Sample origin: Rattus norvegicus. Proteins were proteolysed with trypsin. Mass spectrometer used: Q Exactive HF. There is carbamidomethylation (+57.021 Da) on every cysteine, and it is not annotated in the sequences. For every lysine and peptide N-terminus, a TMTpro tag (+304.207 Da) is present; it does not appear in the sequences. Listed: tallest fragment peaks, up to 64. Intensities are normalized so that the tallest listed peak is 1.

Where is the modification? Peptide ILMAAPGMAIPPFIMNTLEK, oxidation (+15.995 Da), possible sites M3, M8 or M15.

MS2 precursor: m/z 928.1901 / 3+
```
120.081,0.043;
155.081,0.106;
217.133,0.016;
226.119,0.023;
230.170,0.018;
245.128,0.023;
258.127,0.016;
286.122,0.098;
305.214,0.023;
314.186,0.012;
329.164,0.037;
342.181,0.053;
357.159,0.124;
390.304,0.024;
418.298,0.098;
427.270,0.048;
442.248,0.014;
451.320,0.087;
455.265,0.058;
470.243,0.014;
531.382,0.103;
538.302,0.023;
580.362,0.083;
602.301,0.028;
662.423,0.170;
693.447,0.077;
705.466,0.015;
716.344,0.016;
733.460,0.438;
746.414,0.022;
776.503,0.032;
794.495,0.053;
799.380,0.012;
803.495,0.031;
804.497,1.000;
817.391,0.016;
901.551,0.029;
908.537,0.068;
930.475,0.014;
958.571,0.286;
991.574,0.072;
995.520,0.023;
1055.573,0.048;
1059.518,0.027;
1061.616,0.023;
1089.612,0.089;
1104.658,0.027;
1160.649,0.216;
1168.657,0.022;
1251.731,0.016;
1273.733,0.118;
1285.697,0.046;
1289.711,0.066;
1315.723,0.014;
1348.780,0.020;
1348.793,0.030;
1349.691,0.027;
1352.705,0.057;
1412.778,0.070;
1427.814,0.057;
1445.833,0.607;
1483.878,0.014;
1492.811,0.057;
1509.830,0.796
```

The site turns out to be M15: ILMAAPGMAIPPFIM(+15.99)NTLEK. A modification at M15 accounts for b9 at 1160.649, b10 at 1273.733 and y10 at 1509.830, whereas one at M8 does not. The modification must be on M15, not on M3, to fit b4 at 733.460, b5 at 804.497 and y10 at 1509.830.

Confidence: 99%
Annotated peaks: 451.320 y1 | 580.362 y2 | 693.447 y3 | 794.495 y4 | 908.537 y5 | 1055.573 y6 | 1168.657 y7 | 1315.723 y8 | 1412.778 y9 | 1509.830 y10 | 418.298 b1 | 531.382 b2 | 662.423 b3 | 733.460 b4 | 804.497 b5 | 901.551 b6 | 958.571 b7 | 1089.612 b8 | 1160.649 b9 | 1273.733 b10 | 991.574 y6-CH4SO | 1104.658 y7-CH4SO | 1251.731 y8-CH4SO | 1348.780 y9-CH4SO | 1445.833 y10-CH4SO | 1492.811 y10-NH3 | 746.414 y10-H2O(2+) | 390.304 a1 | 705.466 a4 | 776.503 a5 | 1061.616 a8 | 155.081 internal PG | 217.133 internal PF-CO | 226.119 internal APG | 245.128 internal PF | 286.122 internal PGM | 342.181 internal PPF | 357.159 internal APGM | 455.265 internal IPPF | 470.243 internal PGMAI | 602.301 internal PPFIM(+15.99) | 716.344 internal PPFIM(+15.99)N | 120.081 F immonium | 305.214 whole tag